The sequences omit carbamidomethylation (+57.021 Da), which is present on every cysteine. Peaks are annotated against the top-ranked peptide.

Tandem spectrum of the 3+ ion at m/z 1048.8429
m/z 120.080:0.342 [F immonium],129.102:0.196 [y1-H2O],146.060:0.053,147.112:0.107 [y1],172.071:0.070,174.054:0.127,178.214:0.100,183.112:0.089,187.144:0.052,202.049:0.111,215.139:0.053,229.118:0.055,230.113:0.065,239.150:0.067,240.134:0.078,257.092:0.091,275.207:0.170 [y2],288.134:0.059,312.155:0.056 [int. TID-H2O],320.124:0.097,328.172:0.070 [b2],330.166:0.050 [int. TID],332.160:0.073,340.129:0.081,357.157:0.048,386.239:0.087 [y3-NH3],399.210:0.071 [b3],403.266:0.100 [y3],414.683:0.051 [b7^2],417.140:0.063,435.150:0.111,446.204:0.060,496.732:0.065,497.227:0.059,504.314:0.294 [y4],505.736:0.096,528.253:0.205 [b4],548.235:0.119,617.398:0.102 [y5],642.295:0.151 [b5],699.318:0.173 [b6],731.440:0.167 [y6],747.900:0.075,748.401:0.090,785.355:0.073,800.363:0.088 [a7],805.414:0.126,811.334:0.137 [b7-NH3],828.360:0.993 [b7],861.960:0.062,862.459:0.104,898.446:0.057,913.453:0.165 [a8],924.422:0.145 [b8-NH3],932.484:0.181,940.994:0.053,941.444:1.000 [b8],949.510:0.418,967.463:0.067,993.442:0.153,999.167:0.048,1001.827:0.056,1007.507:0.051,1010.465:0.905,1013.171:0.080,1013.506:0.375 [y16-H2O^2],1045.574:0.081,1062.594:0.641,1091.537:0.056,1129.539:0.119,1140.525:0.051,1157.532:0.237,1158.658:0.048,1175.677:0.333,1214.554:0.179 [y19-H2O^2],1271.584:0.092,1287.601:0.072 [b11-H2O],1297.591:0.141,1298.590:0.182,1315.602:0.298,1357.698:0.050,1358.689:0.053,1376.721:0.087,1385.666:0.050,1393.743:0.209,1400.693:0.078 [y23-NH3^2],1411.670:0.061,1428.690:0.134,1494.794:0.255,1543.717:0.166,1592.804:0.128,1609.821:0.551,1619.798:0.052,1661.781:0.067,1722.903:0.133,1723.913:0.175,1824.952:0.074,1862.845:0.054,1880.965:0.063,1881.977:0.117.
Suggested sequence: [Acetyl]-Q[Deamidated]RAENGELCFGTIDT[Phospho]WILWNLTQKK
Confidence in the match: possible
Close rivals: [Acetyl]-Q[Deamidated]RAENGELCFGT[Phospho]IDTWILWNLTQKK (unlikely); [Acetyl]-QRAEN[Deamidated]GELCFGT[Phospho]IDTWILWNLTQKK (unlikely)
The peaks do not settle the modification site.
Precursor neutral mass: 3143.507 Da

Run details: The sample derives from Borreliella burgdorferi. Sample details: run type: fraction series; strain: B31-5A4; extract: total proteome, high pH reversed-phase fractionation; fraction: fraction 14.